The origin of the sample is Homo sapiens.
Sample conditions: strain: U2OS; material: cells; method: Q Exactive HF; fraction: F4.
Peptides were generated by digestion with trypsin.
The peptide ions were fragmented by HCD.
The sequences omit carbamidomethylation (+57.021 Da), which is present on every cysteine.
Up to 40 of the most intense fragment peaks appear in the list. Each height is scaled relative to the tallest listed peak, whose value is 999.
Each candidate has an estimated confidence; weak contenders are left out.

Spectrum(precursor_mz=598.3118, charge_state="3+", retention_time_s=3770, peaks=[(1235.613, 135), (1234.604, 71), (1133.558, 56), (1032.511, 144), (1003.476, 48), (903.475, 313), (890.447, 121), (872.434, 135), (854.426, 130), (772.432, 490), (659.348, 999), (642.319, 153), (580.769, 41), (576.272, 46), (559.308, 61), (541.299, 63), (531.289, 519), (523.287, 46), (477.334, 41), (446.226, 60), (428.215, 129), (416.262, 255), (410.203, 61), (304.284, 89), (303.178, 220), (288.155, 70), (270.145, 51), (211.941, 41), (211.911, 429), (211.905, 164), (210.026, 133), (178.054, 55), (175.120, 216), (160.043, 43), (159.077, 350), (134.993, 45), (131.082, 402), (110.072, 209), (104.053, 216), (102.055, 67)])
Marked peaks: 175.120 -> y1 +R, 303.178 -> y2 +Q, 416.262 -> y3 +I, 531.289 -> y4 +D, 659.348 -> y5 +Q, 772.432 -> y6 +L, 903.475 -> y7 +M, 1032.511 -> y8 +E, 1133.558 -> y9 +T, 1234.604 -> y10 +T, 159.077 -> b2 +SA, 446.226 -> b5 +SSL, 559.308 -> b6 +I, 890.447 -> b9 +TTE, 642.319 -> y5-NH3, 428.215 -> b5-H2O, 541.299 -> b6-H2O, 872.434 -> b9-H2O, 1003.476 -> b10-H2O, 131.082 -> a2, 270.145 -> int. SSL-H2O, 288.155 -> int. SSL, 102.055 -> imm(E), 104.053 -> imm(M)
Proposed sequence: SASSLITTEMLQDIQR (almost certain)
Modified residues: none
Calculated mass: 1791.9037 Da
Error: +5.5 ppm
Backbone bonds with an ion: 12 of 15
Observed mass: 1791.914 Da
Order not shown by the fragments: S1-A2, S3-L5